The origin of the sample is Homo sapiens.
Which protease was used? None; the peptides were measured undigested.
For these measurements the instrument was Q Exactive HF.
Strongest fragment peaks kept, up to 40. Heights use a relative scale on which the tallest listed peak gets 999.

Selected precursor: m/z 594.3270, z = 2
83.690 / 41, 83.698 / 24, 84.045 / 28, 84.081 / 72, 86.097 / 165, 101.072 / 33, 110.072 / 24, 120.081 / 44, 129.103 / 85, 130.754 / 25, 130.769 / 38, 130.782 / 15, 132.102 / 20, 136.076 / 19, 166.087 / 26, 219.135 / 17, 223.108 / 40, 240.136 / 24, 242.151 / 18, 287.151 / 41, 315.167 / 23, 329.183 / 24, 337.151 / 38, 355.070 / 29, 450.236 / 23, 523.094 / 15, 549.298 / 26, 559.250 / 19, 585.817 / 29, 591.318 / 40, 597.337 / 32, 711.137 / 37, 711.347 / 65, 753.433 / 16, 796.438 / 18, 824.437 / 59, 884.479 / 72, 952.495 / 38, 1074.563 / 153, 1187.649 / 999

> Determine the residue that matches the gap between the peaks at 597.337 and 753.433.
Taking the difference yields 156.096, in agreement with arginine (R), residue mass 156.101.

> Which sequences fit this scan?
  FRMRHLQSL (very strong, 99%)

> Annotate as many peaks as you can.
84.045 imm Q-NH3 | 86.097 imm L/I | 101.072 imm Q | 110.072 imm H | 120.081 imm F | 132.102 y1 | 219.135 y2 | 287.151 b2-NH3 | 329.183 y3-H2O | 585.817 prec-NH3²⁺ | 591.318 b4 | 597.337 y5 | 711.347 b5-NH3 | 753.433 y6 | 824.437 b6-NH3 | 884.479 y7 | 952.495 b7-NH3 | 1187.649 prec

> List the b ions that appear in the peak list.
b4.

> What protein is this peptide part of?
Microtubule-actin cross-linking factor 1, isoforms 1/2/3/4/5 (MACF1, Q9UPN3), residues 674 to 682.

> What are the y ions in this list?
y1, y2, y5, y6 and y7.

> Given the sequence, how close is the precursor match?
Expected m/z 594.3269; deviation +0.1 ppm.